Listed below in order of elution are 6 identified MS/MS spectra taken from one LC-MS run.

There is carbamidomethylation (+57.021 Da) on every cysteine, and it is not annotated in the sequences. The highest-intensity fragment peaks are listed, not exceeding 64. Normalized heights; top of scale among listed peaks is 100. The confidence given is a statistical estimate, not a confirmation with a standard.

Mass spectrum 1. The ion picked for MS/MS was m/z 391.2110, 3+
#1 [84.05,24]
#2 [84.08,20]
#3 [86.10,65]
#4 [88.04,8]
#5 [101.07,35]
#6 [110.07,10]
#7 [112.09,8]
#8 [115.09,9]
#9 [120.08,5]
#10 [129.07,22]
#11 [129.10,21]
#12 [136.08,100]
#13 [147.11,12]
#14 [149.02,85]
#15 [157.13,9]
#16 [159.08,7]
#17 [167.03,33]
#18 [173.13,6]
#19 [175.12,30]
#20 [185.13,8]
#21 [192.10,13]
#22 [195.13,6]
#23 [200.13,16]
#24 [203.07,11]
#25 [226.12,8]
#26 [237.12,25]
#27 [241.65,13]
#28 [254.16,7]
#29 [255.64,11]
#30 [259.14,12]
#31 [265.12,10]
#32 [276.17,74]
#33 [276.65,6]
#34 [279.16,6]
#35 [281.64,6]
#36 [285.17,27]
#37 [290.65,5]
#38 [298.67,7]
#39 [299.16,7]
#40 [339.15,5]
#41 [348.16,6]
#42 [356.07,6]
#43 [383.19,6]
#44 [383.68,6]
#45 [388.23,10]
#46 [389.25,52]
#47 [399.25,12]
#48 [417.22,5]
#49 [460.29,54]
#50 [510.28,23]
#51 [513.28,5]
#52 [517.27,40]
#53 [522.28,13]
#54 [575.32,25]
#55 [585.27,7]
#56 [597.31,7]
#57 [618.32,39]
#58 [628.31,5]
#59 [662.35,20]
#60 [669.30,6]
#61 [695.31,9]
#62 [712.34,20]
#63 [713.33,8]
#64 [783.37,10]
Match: GARPQSDAITR
Probability correct: 0.99
Next best: n/a
PTMs: none
Formula: C47H82N18O17
Organism: Pristionchus pacificus
Precursor neutral mass: 1170.611 Da
Interpreted peaks:
ion	m/z
Q-NH3 immonium	84.05
L/I immonium	86.10
D immonium	88.04
a2	101.07
R-NH3 immonium	112.09
b2	129.07
int AI-CO	157.13
y1	175.12
int AI	185.13
y3++	195.13
int SD	203.07
int PQ	226.12
int RP	254.16
b5++	255.64
y2-NH3	259.14
y2	276.17
y5-H2O++	279.16
b3	285.17
b6-NH3++	290.65
b6++	299.16
b7-NH3++	348.16
b8-H2O++	383.19
b8-NH3++	383.68
y3	389.25
y4	460.29
b5	510.28
y9-H2O++	513.28
y9++	522.28
y5	575.32
b6	597.31
y6	662.35
b7-NH3	695.31
b7	712.34
b8	783.37

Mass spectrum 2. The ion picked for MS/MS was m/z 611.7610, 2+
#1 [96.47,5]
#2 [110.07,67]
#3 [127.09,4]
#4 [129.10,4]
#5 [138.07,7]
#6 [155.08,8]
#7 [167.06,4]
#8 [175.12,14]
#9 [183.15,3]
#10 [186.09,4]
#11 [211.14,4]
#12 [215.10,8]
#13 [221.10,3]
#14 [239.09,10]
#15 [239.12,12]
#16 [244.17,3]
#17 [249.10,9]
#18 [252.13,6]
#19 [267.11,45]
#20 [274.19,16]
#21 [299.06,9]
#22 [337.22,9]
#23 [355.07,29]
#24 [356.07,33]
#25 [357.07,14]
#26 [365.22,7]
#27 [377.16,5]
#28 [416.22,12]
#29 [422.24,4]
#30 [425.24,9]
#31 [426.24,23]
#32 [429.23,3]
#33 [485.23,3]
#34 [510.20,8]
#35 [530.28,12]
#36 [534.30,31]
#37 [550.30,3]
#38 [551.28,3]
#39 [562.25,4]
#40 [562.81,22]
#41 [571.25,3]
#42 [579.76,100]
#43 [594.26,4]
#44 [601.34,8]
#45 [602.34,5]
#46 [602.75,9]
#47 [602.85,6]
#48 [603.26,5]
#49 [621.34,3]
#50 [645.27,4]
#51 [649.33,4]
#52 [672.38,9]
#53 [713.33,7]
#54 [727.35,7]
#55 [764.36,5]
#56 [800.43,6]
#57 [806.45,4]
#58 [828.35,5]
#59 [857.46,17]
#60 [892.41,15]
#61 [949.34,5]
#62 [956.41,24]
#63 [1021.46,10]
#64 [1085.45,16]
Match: HEQDYM[Oxidation]EVR
Probability correct: 0.99
Next best: n/a
PTMs: oxidation on M6
Formula: C50H75N15O19S
Organism: Pristionchus pacificus
Precursor neutral mass: 1221.507 Da
Interpreted peaks:
ion	m/z
H immonium	110.07
y1	175.12
a2	239.12
b2-H2O	249.10
b2	267.11
y2	274.19
b3-H2O	377.16
b4	510.20
prec-CH4SO++	579.76
y5-CH4SO	649.33
y5	713.33
y6-CH4SO	764.36
y6	828.35
y7-CH4SO	892.41
b7	949.34
y7	956.41
y8-CH4SO	1021.46
y8	1085.45

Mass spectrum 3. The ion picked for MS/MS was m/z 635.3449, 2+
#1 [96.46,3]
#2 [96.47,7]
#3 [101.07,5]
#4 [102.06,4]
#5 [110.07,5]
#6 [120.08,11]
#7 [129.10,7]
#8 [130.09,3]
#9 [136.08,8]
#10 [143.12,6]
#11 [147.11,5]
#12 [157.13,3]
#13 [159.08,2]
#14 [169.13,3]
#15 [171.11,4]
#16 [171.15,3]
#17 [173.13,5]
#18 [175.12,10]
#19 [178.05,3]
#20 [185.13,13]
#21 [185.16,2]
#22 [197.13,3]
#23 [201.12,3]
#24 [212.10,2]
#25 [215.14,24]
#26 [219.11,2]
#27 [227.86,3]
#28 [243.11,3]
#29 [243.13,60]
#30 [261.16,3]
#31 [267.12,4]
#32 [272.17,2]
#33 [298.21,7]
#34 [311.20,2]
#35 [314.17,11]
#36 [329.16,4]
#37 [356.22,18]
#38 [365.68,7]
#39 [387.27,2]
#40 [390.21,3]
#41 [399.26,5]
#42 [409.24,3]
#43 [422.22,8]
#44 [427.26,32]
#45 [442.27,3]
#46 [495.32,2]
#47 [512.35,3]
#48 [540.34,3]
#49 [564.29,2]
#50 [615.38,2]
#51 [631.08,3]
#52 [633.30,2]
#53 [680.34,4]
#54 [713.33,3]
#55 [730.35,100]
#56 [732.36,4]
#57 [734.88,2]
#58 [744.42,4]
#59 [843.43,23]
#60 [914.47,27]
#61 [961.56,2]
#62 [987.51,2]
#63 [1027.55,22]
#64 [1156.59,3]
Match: IEIALPNEQSR
Probability correct: 0.99
Next best: n/a
PTMs: none
Formula: C54H92N16O19
Organism: Pristionchus pacificus
Precursor neutral mass: 1268.675 Da
Interpreted peaks:
ion	m/z
Q immonium	101.07
E immonium	102.06
int IA-CO	157.13
y1	175.12
int IA	185.13
int PN	212.10
a2	215.14
b2	243.13
int IAL	298.21
int EIA	314.17
b3	356.22
y6++	365.68
y3	390.21
a4	399.26
b4-H2O	409.24
y7++	422.22
b4	427.26
a5	512.35
b5	540.34
y5	633.30
y6-NH3	713.33
y6	730.35
y7	843.43
y8	914.47
y9	1027.55
y10	1156.59

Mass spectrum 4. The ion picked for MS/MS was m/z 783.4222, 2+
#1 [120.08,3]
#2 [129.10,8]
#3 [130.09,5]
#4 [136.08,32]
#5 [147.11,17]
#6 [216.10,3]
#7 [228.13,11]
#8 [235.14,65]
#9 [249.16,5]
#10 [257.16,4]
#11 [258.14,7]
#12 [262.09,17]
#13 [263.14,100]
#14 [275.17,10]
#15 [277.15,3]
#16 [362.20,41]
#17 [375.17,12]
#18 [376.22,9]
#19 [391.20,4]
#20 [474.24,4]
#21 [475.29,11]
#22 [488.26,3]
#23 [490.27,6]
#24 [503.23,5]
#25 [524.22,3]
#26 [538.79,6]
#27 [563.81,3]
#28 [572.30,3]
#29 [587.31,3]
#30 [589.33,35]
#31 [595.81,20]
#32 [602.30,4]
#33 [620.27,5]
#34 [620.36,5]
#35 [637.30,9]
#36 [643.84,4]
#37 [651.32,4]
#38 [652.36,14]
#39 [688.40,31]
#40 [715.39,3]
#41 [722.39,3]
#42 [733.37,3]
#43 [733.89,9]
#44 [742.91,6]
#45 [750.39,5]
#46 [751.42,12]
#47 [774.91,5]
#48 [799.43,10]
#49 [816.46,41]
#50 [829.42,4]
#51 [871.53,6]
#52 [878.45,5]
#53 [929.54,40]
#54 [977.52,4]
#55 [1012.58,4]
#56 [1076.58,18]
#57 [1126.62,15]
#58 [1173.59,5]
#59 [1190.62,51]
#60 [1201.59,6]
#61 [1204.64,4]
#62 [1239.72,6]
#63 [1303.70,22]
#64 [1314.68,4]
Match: VYINM[Oxidation]LQVNLSQK
Probability correct: 0.99
Next best: n/a
PTMs: oxidation on M5
Formula: C69H116N18O21S
Organism: Pristionchus pacificus
Precursor neutral mass: 1564.830 Da
Interpreted peaks:
ion	m/z
y1-H2O	129.10
y1-NH3	130.09
Y immonium	136.08
y1	147.11
int SQ	216.10
int IN	228.13
a2	235.14
int YI-CO	249.16
y2-H2O	257.16
y2-NH3	258.14
int NM[Oxidation]	262.09
b2	263.14
y2	275.17
int YI	277.15
y3	362.20
int INM[Oxidation]	375.17
b3	376.22
int YIN	391.20
y4	475.29
int INM[Oxidation]L	488.26
b4	490.27
int NM[Oxidation]LQ	503.23
y9++	538.79
y10-CH4SO++	563.81
y5-NH3	572.30
y5	589.33
y10++	595.81
b5-NH3	620.27
b5	637.30
y11-NH3++	643.84
y11++	652.36
y6	688.40
a6	722.39
b6-NH3	733.37
y12++	733.89
b6	750.39
prec-CH4SO++	751.42
prec-NH3++	774.91
y7-NH3	799.43
y7	816.46
b7	878.45
y8	929.54
b8	977.52
y9-CH4SO	1012.58
y9	1076.58
y10-CH4SO	1126.62
y10-NH3	1173.59
y10	1190.62
b10	1204.64
y11	1303.70

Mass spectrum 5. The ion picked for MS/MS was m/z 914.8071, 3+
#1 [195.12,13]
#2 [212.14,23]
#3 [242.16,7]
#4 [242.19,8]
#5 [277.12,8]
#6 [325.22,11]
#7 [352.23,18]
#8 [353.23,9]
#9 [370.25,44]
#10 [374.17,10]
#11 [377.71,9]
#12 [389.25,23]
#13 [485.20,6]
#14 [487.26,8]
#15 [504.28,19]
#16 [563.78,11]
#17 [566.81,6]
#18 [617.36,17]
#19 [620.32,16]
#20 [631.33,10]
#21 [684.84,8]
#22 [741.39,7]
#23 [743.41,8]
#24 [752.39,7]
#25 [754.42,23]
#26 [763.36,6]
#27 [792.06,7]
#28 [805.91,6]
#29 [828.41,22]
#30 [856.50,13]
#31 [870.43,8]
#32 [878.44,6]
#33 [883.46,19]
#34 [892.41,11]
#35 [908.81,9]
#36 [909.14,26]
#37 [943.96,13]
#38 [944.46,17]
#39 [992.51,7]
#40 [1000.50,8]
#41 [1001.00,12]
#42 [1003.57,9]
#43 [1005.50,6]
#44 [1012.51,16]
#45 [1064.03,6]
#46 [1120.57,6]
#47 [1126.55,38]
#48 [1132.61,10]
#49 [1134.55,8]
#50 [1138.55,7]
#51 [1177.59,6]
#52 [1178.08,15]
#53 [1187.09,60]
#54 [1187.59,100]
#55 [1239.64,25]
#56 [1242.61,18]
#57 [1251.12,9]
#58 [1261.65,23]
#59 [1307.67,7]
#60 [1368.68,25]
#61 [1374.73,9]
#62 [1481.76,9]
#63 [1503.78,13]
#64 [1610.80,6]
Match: KIQPFELFEEIELNEEHLDTLR
Probability correct: 0.99
Next best: n/a
PTMs: none
Formula: C124H192N30O40
Organism: Pristionchus pacificus
Precursor neutral mass: 2741.399 Da
Interpreted peaks:
ion	m/z
b3-H2O	352.23
b3	370.25
int PFE	374.17
y6++	377.71
y3	389.25
y4-NH3	487.26
y4	504.28
y9++	563.78
b9++	566.81
y5	617.36
y10++	620.32
b10++	631.33
y11++	684.84
y12++	741.39
b6	743.41
b12++	752.39
y6	754.42
int PFELFE	763.36
y13++	805.91
b7	856.50
y14++	870.43
y7	883.46
prec-H2O+++	908.81
prec-NH3+++	909.14
y15++	943.96
y15++ iso1	944.46
y16++	1000.50
y16++ iso1	1001.00
b8	1003.57
y8	1012.51
y9	1126.55
b9	1132.61
y18++	1138.55
b19++	1177.59
y19-H2O++	1178.08
y19++	1187.09
y19++ iso1	1187.59
y10	1239.64
y20-NH3++	1242.61
y20++	1251.12
b10	1261.65
y11	1368.68
b11	1374.73
y12	1481.76
b12	1503.78
y13	1610.80

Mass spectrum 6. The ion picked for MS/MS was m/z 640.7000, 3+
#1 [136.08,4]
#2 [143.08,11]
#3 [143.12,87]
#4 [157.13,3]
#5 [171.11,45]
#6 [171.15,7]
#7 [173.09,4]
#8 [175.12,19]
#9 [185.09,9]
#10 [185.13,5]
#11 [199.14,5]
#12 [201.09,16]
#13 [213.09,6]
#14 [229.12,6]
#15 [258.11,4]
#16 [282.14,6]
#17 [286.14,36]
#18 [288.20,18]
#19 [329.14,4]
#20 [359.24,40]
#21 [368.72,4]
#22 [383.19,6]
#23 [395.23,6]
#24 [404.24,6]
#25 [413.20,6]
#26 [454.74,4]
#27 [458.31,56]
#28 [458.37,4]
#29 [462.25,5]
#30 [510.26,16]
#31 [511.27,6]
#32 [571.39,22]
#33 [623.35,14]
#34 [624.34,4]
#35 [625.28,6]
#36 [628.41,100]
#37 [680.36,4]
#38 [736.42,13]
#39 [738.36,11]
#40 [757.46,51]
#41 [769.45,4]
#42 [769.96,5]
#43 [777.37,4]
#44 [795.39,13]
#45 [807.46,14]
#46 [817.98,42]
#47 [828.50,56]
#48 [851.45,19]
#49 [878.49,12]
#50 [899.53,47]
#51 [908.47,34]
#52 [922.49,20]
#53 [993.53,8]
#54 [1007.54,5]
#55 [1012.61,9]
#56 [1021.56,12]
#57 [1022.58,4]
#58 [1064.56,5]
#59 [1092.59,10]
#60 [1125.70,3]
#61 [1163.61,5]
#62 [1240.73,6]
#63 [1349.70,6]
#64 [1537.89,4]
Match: GIDPPSLDLLAAEGIVALR
Probability correct: 0.99
Next best: n/a
PTMs: none
Formula: C86H146N22O27
Precursor neutral mass: 1919.078 Da
Interpreted peaks:
ion	m/z
int AA	143.08
a2	143.12
int LA-CO	157.13
b2	171.11
int AE-CO	173.09
y1	175.12
int PS	185.09
int LA	185.13
int AE	201.09
int DP	213.09
int ID	229.12
int AEG	258.11
int PPS	282.14
b3	286.14
y2	288.20
int AAEG	329.14
y3	359.24
b4	383.19
int PPSL	395.23
int PSLD	413.20
y4	458.31
int PPSLD	510.26
y5	571.39
y6	628.41
b7	680.36
y7	757.46
y15++	769.45
y15++ iso1	769.96
b8	795.39
y16++	817.98
y8	828.50
y9	899.53
b9	908.47
y10	1012.61
b10	1021.56
b11	1092.59
y11	1125.70
y12	1240.73
b14	1349.70
y15	1537.89

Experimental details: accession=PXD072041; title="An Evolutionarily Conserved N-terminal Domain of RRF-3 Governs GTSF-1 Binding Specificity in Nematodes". Organisms in this study: Caenorhabditis briggsae and Pristionchus pacificus. The study tests whether the nematode GTSF-1 binds the RNA-dependent RNA polymerase RRF-3, rather than PIWI, across nematode species, and maps the binding domain. Immunoprecipitation with mass spectrometry of GTSF-1 from gravid adult lysates of C. briggsae and P. pacificus was compared with rabbit IgG control pull-downs or gtsf-1 deletion animals, with 4 biological replicates. Recorded for this sample: material: whole animals (gravid adults); genotype: wild type; treatment: IgG control (rabbit IgG); time: adult; extract: immunoprecipitation. Cleavage enzyme: trypsin. For these measurements the instrument was Q Exactive Plus and fragmentation was done by HCD.